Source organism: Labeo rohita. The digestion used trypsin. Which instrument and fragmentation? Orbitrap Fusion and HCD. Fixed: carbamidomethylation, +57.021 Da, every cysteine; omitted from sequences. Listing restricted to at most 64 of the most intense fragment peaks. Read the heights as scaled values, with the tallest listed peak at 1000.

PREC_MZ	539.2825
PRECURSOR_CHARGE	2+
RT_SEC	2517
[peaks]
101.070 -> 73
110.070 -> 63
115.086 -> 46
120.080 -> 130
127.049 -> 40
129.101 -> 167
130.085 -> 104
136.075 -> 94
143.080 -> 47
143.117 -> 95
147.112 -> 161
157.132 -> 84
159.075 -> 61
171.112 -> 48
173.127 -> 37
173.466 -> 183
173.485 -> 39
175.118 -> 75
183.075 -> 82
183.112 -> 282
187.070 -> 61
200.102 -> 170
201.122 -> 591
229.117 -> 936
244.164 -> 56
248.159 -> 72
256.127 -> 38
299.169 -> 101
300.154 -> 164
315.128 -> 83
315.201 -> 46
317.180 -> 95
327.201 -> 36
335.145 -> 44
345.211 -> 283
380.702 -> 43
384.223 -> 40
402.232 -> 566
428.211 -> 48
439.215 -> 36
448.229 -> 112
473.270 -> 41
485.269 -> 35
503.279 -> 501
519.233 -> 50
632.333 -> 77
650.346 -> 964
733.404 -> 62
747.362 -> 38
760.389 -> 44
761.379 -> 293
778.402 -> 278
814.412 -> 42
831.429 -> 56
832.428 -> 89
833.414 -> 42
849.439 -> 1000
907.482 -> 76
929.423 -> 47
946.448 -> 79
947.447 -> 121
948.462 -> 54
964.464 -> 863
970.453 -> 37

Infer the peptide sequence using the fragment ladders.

Given a precursor m/z of 539.2825 and a charge of 2+, the neutral mass equals 1076.550 Da.

Reading the y ions from the C-terminus, with water plus a proton (19.018) as the start:
y1 147.112: +128.094 = K
y2 248.159: +101.047 = T
y3 345.211: +97.052 = P
y4 402.232: +57.021 = G
y5 503.279: +101.047 = T
y6 650.346: +147.067 = F
y7 778.402: +128.056 = Q
y8 849.439: +71.037 = A
y9 964.464: +115.025 = D
What remains between the final y ion and the whole peptide (MH+)? 113.09 = L/I

Reading the b ions from the N-terminus, with a proton (1.007) as the start:
b2 229.117: +228.110 = a gap consistent with D + L/I, or E + V, or M + P
b3 300.154: +71.037 = A
b4 428.211: +128.057 = Q

Peptide: LDAQFTGPTK | calculated mass: 1076.550 Da. Caveat: nothing in these steps tells L from I.

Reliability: confident
Matched peaks: 849.44 y(8), 650.35 y(6), 229.12 b(2), 964.46 y(9), 201.12 a(2), 402.23 y(4), 503.28 y(5), 761.38 y(7)-NH3, 345.21 y(3), 778.40 y(7), 200.10 int AQ, 129.10 y(1)-H2O, 300.15 b(3), 147.11 y(1), 120.08 imm F, 947.45 y(9)-NH3, 130.09 y(1)-NH3, 315.13 int DAQ, 946.45 y(9)-H2O, 632.33 y(6)-H2O, 101.07 imm Q, 248.16 y(2), 187.07 int DA, 159.08 int TG, 831.43 y(8)-H2O, 428.21 b(4), 760.39 y(7)-H2O, 380.70 y(7)-H2O++, 384.22 y(4)-H2O, 256.13 int TGP, 327.20 y(3)-H2O, 485.27 y(5)-H2O